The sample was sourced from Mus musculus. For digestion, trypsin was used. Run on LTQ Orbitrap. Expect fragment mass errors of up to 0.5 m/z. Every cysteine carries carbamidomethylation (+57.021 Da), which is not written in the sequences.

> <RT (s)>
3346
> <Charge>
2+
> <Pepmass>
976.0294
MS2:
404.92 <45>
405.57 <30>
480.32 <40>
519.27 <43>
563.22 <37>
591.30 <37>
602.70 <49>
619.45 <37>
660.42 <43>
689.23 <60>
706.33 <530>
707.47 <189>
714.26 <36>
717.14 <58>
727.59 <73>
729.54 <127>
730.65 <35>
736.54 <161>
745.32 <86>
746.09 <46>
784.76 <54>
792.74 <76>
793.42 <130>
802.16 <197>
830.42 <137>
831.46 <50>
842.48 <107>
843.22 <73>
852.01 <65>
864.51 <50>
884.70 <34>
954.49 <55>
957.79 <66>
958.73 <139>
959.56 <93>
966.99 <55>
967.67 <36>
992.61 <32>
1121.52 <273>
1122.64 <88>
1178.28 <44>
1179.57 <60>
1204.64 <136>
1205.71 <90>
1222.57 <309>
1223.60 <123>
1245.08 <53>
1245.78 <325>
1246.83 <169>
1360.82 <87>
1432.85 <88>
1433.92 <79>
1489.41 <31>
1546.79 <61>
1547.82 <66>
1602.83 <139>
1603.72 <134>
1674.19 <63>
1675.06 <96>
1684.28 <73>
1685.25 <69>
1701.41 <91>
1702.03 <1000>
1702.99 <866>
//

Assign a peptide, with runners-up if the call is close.
- R[+6.0201]LEGEDSAQETPIGLVPK[+6.0201] - high

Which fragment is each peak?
[(519.27, "y5"), (729.54, "y7"), (830.42, "y8"), (959.56, "y9"), (480.32, "y9++"), (1245.78, "y12"), (1360.82, "y13"), (1546.79, "y15"), (591.30, "b5"), (706.33, "b6"), (793.42, "b7"), (864.51, "b8"), (992.61, "b9"), (1121.52, "b10"), (1222.57, "b11"), (1432.85, "b13"), (1602.83, "b15"), (802.16, "b15++"), (1702.03, "b16"), (689.23, "b6-NH3"), (1204.64, "b11-H2O"), (842.48, "b16-H2O++"), (736.54, "y14-H2O++ or b14-H2O++"), (745.32, "y14++ or b14++"), (966.99, "p-H2O++"), (707.47, "b6 M+1"), (730.65, "y7 M+1"), (831.46, "y8 M+1"), (1122.64, "b10 M+1"), (1205.71, "b11-H2O M+1"), (1223.60, "b11 M+1"), (1246.83, "y12 M+1"), (1433.92, "b13 M+1"), (1547.82, "y15 M+1"), (1603.72, "b15 M+1"), (1702.99, "b16 M+1")]

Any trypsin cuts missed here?
No missed cleavages.